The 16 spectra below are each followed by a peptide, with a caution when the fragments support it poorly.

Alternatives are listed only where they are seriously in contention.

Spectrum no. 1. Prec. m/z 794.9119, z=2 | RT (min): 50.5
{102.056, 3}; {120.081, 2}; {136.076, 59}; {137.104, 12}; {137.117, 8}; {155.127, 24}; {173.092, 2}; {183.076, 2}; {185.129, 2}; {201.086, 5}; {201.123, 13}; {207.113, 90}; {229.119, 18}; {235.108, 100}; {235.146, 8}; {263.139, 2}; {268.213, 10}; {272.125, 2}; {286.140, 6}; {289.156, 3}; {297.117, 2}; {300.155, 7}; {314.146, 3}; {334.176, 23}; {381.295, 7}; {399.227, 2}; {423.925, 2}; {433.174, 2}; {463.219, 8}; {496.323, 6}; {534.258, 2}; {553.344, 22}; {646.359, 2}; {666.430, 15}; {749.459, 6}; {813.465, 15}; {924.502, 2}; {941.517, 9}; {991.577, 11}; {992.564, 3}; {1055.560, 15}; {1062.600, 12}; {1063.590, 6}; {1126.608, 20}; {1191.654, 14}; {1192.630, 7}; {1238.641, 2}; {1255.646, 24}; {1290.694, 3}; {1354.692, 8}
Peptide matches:
1) AYVEANQM(+15.99)LGDLIK(+8.01) [very strong, 99%]
Matched peaks:
ion	m/z
y1	155.127
y2	268.213
y3	381.295
y4	496.323
y5	553.344
y6	666.430
y7	813.465
y8	941.517
y9	1055.560
y10	1126.608
y11	1255.646
b2	235.108
b3	334.176
b4	463.219
b5	534.258
y1-H2O	137.117
y8-NH3	924.502
y10-CH4SO	1062.600
y11-CH4SO	1191.654
a2	207.113
int EA-CO	173.092
int EA-H2O	183.076
int EA	201.086
int VE-CO	201.123
int VE	229.119
int YV-CO	235.146
int YV	263.139
int LGD	286.140
int VEA	300.155
int ANQ	314.146
int LGDL	399.227
int M(+15.99)LGD	433.174
Imm-E	102.056
Imm-Y	136.076

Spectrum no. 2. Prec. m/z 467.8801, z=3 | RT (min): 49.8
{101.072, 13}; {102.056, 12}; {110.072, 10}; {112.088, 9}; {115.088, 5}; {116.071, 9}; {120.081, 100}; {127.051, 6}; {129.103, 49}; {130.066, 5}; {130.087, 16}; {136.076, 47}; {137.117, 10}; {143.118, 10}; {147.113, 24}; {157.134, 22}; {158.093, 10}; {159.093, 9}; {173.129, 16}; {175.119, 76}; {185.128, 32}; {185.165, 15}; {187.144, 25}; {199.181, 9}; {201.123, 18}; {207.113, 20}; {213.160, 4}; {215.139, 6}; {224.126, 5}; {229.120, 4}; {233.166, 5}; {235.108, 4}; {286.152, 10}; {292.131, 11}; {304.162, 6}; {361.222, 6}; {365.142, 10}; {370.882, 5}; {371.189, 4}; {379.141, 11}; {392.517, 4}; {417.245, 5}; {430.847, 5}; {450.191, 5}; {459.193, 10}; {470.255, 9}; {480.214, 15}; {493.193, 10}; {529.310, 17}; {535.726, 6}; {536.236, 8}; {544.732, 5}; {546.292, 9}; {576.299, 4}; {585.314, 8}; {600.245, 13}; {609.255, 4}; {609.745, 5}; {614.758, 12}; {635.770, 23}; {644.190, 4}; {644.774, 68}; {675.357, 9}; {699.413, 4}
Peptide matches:
1) IAEEFEVELER and a calcium ion in place of two protons (+37.947 Da), position not fixed by the fragments [strong, 90%]
Matched peaks:
ion	m/z
y1	175.119
y2	304.162
y3	417.245
y4	546.292
y7^2	480.214
y8^2	544.732
y9^2	609.255
y10^2	644.774
b2	185.128
y1-NH3	158.093
y2-H2O	286.152
y8-H2O^2	535.726
y9-H2O^2	600.245
y10-H2O^2	635.770
a2	157.134
int VE-CO	201.123
int VE	229.120
Imm-E	102.056
Imm-R-NH3	112.088
Imm-F	120.081

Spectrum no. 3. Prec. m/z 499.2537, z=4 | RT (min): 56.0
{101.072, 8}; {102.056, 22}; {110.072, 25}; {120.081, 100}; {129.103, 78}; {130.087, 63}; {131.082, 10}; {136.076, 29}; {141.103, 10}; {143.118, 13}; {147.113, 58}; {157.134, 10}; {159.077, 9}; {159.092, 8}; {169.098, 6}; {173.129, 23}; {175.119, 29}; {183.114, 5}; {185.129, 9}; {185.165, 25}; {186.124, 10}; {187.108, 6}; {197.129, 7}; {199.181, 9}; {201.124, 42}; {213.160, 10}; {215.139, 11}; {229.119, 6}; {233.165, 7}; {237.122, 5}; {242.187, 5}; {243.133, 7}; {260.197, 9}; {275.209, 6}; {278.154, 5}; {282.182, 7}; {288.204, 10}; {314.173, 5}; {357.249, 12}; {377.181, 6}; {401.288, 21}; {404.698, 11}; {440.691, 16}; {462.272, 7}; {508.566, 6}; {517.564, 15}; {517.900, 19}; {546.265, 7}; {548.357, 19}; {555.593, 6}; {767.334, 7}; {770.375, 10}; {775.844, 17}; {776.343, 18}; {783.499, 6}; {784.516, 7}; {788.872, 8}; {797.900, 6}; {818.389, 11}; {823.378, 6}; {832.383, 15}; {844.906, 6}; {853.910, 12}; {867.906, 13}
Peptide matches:
1) ASLEAAIADAEQRGELAIK with a calcium ion in place of two protons (+37.947 Da); the site is not settled [weak, 40%]
2) something unlisted [weak, 60%]
Matched peaks:
ion	m/z
y1	147.113
y2	260.197
b2	159.077
b15^2	775.844
b16^2	832.383
b17^2	867.906
y1-H2O	129.103
y1-NH3	130.087
y2-H2O	242.187
b15-NH3^2	767.334
b16-H2O^2	823.378
a2	131.082
int LEA	314.173
Imm-Q	101.072
Imm-E	102.056
b15^2 13C	776.343

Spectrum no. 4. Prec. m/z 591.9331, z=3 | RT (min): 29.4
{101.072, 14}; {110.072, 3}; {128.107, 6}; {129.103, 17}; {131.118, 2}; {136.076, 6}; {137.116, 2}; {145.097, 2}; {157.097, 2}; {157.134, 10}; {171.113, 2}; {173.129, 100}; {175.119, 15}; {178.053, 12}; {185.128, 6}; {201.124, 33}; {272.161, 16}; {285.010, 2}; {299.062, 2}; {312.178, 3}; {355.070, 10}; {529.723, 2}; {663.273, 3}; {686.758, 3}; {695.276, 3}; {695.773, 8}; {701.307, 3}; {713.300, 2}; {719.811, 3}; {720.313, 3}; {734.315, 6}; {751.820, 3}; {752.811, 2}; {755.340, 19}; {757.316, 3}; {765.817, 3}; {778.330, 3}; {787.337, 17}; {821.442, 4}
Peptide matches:
1) TVAIYSEQDTGQM(+15.99)HR + a sodium ion in place of a proton (+21.982 Da) (site open) [weak, 40%]
2) something unlisted [weak, 60%]
Matched peaks:
ion	m/z
y1	175.119
y2	312.178
y11^2	695.276
y12^2	751.820
y13^2	787.337
b2	201.124
b3	272.161
y11-CH4SO^2	663.273
y11-NH3^2	686.758
y13-CH4SO^2	755.340
y13-H2O^2	778.330
a2	173.129
int AI-CO	157.134
int VA	171.113
int AI	185.128
Imm-Q	101.072
Imm-H	110.072
Imm-Y	136.076

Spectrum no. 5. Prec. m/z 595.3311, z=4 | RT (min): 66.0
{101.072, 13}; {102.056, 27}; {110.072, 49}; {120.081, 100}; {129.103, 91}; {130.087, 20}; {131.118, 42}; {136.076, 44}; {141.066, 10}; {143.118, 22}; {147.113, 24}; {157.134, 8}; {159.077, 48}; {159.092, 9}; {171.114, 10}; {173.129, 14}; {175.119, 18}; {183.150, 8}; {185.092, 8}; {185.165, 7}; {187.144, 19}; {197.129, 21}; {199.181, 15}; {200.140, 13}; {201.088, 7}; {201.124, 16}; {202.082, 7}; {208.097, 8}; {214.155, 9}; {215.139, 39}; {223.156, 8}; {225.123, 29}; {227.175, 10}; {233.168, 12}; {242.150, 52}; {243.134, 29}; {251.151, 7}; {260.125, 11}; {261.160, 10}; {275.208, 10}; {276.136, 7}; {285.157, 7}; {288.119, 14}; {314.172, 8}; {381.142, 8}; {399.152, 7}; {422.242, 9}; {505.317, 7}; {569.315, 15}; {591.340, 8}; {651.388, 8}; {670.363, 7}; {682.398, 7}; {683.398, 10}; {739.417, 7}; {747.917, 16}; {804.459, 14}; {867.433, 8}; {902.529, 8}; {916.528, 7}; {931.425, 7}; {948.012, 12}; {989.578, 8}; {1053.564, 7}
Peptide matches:
1) LQLETE(+57.02)IEALKEELLFM(+15.99)KK [moderate, 65%]
2) LQLE(+57.02)TEIEALKEELLFM(+15.99)KK [very weak, 10%]
3) something unlisted [very weak, 25%]
Same sequence; the site is what is uncertain.
Matched peaks, taking the likeliest candidate:
ion	m/z
y1	147.113
y2	275.208
y3	422.242
y4	569.315
y4^2	285.157
y5	682.398
y8	1053.564
y9^2	591.340
y11^2	683.398
y12^2	747.917
y13^2	804.459
y15^2	948.012
b2	242.150
y1-H2O	129.103
y1-NH3	130.087
y4-CH4SO	505.317
y12-NH3^2	739.417
b2-NH3	225.123
b7-NH3	867.433
a2	214.155
int IEA	314.172
Imm-Q	101.072
Imm-E	102.056
Imm-F	120.081

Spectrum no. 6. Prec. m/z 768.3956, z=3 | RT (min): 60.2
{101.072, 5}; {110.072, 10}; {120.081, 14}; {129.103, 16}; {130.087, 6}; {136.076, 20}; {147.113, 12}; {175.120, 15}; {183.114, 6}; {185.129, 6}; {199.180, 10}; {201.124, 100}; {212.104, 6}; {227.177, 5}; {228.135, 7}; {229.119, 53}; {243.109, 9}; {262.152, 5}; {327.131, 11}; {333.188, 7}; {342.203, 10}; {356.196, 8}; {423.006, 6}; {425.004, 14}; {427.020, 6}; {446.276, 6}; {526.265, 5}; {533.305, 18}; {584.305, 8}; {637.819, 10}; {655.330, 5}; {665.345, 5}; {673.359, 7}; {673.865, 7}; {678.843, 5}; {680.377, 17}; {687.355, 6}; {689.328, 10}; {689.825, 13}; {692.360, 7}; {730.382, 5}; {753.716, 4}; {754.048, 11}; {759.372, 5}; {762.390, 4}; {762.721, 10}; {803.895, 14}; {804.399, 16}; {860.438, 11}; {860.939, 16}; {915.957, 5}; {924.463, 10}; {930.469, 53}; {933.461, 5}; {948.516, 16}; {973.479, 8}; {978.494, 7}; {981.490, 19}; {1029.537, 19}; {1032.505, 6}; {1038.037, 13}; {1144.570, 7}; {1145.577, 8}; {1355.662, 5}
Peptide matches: not identified

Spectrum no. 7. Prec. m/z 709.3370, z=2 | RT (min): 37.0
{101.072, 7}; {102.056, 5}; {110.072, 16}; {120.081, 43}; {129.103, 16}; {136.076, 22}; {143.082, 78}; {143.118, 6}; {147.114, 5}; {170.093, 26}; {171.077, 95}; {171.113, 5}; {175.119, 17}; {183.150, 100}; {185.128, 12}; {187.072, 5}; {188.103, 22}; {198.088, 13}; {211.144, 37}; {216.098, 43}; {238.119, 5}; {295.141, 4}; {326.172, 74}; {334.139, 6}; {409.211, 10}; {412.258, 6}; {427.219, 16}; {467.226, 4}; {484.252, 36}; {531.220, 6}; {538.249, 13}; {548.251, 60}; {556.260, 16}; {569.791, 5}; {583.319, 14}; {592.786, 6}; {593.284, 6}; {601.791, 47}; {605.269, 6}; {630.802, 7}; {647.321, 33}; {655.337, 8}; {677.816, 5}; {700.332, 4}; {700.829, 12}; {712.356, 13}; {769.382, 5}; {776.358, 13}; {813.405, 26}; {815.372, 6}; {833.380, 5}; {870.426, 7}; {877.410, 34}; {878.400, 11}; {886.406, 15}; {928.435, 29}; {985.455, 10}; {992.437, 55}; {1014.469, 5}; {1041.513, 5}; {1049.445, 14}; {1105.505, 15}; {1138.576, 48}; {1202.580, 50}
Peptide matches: not identified

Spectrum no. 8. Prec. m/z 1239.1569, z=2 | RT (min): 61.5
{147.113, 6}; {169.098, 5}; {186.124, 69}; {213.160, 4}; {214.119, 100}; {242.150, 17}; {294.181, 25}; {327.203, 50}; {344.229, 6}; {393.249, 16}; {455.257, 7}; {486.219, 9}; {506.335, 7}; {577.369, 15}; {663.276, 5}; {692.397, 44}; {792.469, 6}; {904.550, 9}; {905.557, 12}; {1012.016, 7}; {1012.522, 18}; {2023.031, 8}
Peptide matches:
1) NVLQPSSVDSQTAM(+15.99)VLVN(+0.98)AIVFK [strong, 90%]
Matched peaks:
ion	m/z
y1	147.113
y2	294.181
y3	393.249
y4	506.335
y5	577.369
y6	692.397
y8	904.550
y19	2023.031
y19^2	1012.016
b2	214.119
b3	327.203
b4	455.257
a2	186.124
int VL	213.160
int LQ	242.150
int PSSVD	486.219

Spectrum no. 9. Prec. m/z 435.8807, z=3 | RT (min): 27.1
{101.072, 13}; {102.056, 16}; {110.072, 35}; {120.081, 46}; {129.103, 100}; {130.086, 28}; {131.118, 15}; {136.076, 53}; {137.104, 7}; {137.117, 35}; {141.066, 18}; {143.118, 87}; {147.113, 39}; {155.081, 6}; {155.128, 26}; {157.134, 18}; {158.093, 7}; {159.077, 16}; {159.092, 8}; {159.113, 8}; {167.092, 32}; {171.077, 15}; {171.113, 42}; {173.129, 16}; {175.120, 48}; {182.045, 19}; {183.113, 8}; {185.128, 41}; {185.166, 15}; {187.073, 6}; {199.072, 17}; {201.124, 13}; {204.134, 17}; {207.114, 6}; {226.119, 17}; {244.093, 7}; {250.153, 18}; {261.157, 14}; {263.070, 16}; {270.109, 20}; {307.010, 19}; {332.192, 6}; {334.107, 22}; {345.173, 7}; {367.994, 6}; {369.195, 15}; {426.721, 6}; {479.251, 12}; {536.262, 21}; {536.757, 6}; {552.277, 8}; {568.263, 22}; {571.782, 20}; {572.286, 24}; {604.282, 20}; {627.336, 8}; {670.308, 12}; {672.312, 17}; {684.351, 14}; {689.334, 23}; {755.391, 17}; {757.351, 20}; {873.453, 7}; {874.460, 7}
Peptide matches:
1) VADM(+15.99)ALH(+57.02)YANK [weak, 45%]
2) something unlisted [weak, 55%]
Matched peaks:
ion	m/z
y1	147.113
y2	261.157
y3	332.192
y5	689.334
y5^2	345.173
y7	873.453
y9^2	568.263
b2	171.113
y1-H2O	129.103
y1-NH3	130.086
y5-NH3	672.312
y9-CH4SO^2	536.262
a2	143.118
int ADM(+15.99)	334.107
Imm-H	110.072
Imm-Y	136.076
y7 13C	874.460

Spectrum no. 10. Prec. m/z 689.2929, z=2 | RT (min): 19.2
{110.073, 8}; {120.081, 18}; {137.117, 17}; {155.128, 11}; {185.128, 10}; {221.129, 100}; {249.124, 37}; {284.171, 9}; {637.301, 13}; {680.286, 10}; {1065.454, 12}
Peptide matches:
1) TFTEM(+15.99)DSHEEK(+8.01) [strong, 85%]
2) something unlisted [very weak, 15%]
Matched peaks:
ion	m/z
y1	155.128
y2	284.171
y5	637.301
b2	249.124
y1-H2O	137.117
y9-CH4SO	1065.454
a2	221.129
parent-H2O^2	680.286
Imm-H	110.073
Imm-F	120.081

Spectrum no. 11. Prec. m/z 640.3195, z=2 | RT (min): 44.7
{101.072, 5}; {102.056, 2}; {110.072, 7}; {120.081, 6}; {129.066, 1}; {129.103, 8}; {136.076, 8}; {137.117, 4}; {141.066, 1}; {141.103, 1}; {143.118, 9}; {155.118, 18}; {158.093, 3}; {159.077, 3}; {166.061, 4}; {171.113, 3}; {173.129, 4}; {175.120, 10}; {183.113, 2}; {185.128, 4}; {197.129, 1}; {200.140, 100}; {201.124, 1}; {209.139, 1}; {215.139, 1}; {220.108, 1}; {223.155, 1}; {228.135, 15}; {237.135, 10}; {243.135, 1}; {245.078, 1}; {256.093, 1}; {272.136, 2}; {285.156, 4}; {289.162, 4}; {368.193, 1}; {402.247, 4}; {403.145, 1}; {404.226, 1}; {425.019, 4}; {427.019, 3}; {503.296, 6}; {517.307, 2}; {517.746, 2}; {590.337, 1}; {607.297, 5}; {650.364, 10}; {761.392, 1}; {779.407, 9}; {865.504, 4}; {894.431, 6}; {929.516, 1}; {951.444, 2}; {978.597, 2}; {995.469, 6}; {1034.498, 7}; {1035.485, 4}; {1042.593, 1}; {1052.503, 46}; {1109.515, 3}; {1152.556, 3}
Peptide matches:
1) (+57.02)-GIGTDEFTLNR [moderate, 70%]
2) something unlisted [very weak, 30%]
Matched peaks:
ion	m/z
y1	175.120
y2	289.162
y3	402.247
y4	503.296
y5	650.364
y6	779.407
y7	894.431
y9	1052.503
b2	228.135
b3	285.156
y1-NH3	158.093
y2-NH3	272.136
y6-H2O	761.392
y9-H2O	1034.498
y9-NH3	1035.485
y9-H2O^2	517.746
b4-H2O	368.193
a2	200.140
int GT-H2O	141.066
int IG-CO	143.118
int GT	159.077
int IG	171.113
int TL-H2O	197.129
int TL	215.139
int DE	245.078
int GTDE	403.145
Imm-E	102.056
Imm-F	120.081

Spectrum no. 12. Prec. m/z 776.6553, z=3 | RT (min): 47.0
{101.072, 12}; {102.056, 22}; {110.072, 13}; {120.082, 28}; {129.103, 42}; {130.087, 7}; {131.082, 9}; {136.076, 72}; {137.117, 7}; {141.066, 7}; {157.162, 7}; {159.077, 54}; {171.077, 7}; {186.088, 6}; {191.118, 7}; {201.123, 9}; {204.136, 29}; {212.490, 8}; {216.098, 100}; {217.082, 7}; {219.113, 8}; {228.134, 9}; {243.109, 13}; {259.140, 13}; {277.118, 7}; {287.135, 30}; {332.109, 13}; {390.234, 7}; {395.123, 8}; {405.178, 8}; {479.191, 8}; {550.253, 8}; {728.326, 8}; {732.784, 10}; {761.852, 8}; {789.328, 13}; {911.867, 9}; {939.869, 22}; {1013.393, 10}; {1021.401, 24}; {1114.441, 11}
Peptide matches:
1) TGGAYGEDLGADYNLSQVC(+57.02)DGK, carrying a calcium ion in place of two protons (+37.947 Da) at an undetermined site [weak, 40%]
2) something unlisted [weak, 60%]
Matched peaks:
ion	m/z
y2	204.136
y4	479.191
y13^2	732.784
y14^2	789.328
y17^2	939.869
y18^2	1021.401
b2	159.077
b3	216.098
b4	287.135
y1-H2O	129.103
y1-NH3	130.087
b2-H2O	141.066
a2	131.082
a4	259.140
int GGA	186.088
int LS	201.123
int NL	228.134
int LGAD(+37.95)	395.123
Imm-Q	101.072
Imm-E	102.056
Imm-Y	136.076

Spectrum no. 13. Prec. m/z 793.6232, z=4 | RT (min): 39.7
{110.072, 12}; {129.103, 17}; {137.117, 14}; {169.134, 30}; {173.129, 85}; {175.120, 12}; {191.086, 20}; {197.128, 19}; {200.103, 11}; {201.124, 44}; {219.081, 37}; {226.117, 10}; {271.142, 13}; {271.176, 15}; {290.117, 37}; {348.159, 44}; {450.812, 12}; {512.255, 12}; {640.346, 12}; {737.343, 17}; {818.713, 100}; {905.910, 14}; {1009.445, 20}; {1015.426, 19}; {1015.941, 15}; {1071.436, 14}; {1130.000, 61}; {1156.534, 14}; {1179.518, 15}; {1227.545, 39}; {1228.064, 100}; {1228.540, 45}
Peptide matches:
1) SIM(+15.99)AAAGVPVVEGYHGEDQSDQ(+0.98)C(+57.02)LKEHAR [very weak, 35%]
2) SIM(+15.99)AAAGVPVVEGYHGEDQ(+0.98)SDQC(+57.02)LKEHAR [very weak, 30%]
3) SIM(+15.99)AAAGVPVVEGYHGEDQSDQC(+57.02)LKEHAR at M+1 [very weak, 15%]
4) something unlisted [very weak, 20%]
Matched peaks, taking the likeliest candidate:
ion	m/z
y1	175.120
y4	512.255
y5	640.346
y17^2	1015.941
y20^2	1179.518
y21^2	1228.064
b2	201.124
b3	348.159
b22^2	1130.000
y10-NH3	1227.545
y18-H2O^2	1071.436
a2	173.129
int VP-CO	169.134
int M(+15.99)A-CO	191.086
int VP	197.128
int AAG	200.103
int M(+15.99)A	219.081
int AAAG	271.142
int M(+15.99)AA	290.117
Imm-H	110.072
y10-NH3 13C	1228.540

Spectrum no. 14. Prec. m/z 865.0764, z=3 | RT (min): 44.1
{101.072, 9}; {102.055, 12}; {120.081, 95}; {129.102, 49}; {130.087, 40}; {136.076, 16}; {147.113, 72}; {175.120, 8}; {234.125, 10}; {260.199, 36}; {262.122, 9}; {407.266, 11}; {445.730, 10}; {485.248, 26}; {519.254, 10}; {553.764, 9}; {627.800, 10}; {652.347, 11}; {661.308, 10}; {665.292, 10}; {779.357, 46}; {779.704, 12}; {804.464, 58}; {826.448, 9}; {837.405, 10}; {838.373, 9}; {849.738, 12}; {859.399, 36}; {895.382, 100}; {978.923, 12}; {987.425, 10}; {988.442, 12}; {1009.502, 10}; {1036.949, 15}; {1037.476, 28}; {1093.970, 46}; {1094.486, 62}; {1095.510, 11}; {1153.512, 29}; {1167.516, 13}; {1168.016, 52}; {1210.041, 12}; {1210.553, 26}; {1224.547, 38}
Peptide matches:
1) AGEARPGPTAESASGPSEDPSVNFLK and a sodium ion in place of a proton (+21.982 Da), position not fixed by the fragments [weak, 40%]
2) something unlisted [weak, 60%]
Matched peaks:
ion	m/z
y1	147.113
y2	260.199
y3	407.266
y7	804.464
y11^2	627.800
b5	485.248
b9	837.405
b11^2	519.254
b19^2	895.382
b21^2	987.425
b22^2	1036.949
b23^2	1093.970
b24^2	1167.516
y1-H2O	129.102
y1-NH3	130.087
y24-NH3^2	1224.547
b5-H2O^2	234.125
b10-H2O^2	445.730
b12-H2O^2	553.764
b15-H2O^2	661.308
b21-NH3^2	978.923
a2	101.072
parent-NH3^3	859.399
Imm-E	102.055
Imm-F	120.081

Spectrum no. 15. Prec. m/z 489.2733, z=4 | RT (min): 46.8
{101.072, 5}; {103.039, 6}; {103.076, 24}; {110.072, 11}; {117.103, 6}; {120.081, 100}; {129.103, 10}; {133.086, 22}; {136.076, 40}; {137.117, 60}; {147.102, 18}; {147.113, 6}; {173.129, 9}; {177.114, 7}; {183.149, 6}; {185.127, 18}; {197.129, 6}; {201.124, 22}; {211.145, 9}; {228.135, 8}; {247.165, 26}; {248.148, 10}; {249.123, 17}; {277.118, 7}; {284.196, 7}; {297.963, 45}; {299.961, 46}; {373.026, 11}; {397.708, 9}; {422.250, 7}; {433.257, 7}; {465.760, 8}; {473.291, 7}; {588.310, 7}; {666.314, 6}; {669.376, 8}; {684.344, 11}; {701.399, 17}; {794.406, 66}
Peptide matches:
1) K(+8.01)VEGFDLVQK(+8.01)PSYYVR(+10.01) [strong, 85%]
2) something unlisted [very weak, 15%]
Matched peaks:
ion	m/z
y1	185.127
y2	284.196
y6	794.406
y6^2	397.708
y7^2	465.760
b4	422.250
b6	684.344
Imm-Q	101.072
Imm-F	120.081
Imm-Y	136.076

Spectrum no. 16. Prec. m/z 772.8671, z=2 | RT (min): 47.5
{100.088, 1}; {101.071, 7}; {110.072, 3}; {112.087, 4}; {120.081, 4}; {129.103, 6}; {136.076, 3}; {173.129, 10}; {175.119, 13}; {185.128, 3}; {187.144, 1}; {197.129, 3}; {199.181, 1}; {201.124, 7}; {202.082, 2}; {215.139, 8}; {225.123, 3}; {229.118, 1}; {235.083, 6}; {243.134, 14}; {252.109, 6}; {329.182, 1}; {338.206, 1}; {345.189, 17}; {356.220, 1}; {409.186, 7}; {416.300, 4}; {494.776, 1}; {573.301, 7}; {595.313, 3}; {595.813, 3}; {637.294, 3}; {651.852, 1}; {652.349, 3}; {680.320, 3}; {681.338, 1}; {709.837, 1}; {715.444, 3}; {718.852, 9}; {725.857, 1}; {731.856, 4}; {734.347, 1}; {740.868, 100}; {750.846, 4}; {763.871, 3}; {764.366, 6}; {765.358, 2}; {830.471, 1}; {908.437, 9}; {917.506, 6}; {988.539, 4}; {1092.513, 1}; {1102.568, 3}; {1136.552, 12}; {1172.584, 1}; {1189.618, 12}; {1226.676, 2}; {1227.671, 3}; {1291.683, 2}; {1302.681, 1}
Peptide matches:
1) TVQSLEIDLDSM(+15.99)R + a sodium ion in place of a proton (+21.982 Da) (site open) [strong, 90%]
Matched peaks:
ion	m/z
y1	175.119
y3	409.186
y5	637.294
b2	201.124
b3	329.182
b6	680.320
b8	908.437
b10	1136.552
y3-CH4SO	345.189
y5-CH4SO	573.301
a2	173.129
parent-CH4SO^2	740.868
parent-H2O^2	763.871
parent-NH3^2	764.366
Imm-Q	101.071
Imm-R-NH3	112.087

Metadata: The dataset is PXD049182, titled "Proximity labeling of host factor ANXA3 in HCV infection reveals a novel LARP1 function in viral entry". Recorded for this sample: organism: Homo sapiens; hepatitis C virus; strain: Huh7.5; material: cell lysate streptavidin pull-down; extract: biotinylated proteins, streptavidin enrichment, in-gel trypsin digest. Proteins were subjected to digestion with trypsin. Instrument used: Q Exactive. Fragmentation used: HCD.